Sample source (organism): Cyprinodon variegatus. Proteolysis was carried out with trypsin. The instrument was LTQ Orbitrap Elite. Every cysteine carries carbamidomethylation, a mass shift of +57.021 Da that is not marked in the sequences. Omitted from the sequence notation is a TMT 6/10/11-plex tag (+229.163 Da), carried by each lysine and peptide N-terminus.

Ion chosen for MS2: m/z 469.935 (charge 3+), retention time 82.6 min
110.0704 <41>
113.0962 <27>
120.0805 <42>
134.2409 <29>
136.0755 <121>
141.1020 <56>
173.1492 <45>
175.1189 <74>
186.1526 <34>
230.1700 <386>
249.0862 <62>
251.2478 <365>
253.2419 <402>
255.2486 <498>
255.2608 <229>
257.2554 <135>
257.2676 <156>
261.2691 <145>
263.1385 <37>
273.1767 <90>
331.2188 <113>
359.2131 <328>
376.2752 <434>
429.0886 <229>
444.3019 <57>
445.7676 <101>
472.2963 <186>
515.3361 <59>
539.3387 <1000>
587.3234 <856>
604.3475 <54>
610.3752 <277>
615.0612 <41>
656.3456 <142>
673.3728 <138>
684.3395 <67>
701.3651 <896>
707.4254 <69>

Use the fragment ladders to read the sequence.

The precursor at m/z 469.935, charge 3+, has a neutral mass of 1406.783 Da.

y ions: C-terminus first, starting mass water plus a proton (19.018):
y1 376.2752: +357.2574 = K(+229.16)
y2 539.3387: +163.0635 = Y
y3 610.3752: +71.0365 = A
y4 707.4254: +97.0502 = P
Remaining mass between the last y ion and MH+: 700.37 = an open gap

b series, N-terminal end first, starting from the mass of a proton (1.007):
b1 359.2131: +358.2058 = E with the terminal +229.16
b2 472.2963: +113.0832 = L/I
b3 587.3234: +115.0271 = D
b4 701.3651: +114.0417 = N

The peptide assignment is EIDNPAYK, for which the calculated mass is 1406.781 Da. The mass differences alone cannot distinguish L from I.

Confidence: 99%
Assignments:
ion	m/z
y2	539.3387
b4	701.3651
b3	587.3234
y1	376.2752
intact tag	230.1700
b1	359.2131
y3	610.3752
b2	472.2963
a4	673.3728
imm Y	136.0755
a1	331.2188
y4	707.4254
b4-NH3	684.3395
a2	444.3019